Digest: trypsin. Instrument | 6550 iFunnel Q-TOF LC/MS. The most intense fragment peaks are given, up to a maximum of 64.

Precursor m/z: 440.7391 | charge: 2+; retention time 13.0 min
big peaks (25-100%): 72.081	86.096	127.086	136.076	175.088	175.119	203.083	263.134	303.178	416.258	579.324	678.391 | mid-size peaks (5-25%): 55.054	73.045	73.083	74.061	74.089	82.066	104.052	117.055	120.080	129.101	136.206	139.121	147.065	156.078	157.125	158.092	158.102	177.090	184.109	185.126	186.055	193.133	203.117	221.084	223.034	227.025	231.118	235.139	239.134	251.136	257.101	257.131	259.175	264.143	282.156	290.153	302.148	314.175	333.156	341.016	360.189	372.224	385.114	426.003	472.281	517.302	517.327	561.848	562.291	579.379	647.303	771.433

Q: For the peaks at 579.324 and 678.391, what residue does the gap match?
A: Measured gap 99.067 versus residue mass 99.068: a match to valine (V).

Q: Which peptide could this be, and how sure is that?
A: AMVYLGAR
Conf.: 0.98

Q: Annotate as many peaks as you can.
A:
imm(V) 72.081
imm(V) iso1 73.083
imm(L/I) 86.096
imm(M) 104.052
imm(Y) 136.076
y1-NH3 158.092
a2 175.088
y1 175.119
b2 203.083
internal MV 231.118
b3 302.148
y3 303.178
y4 416.258
y5-NH3 562.291
y5 579.324
y6 678.391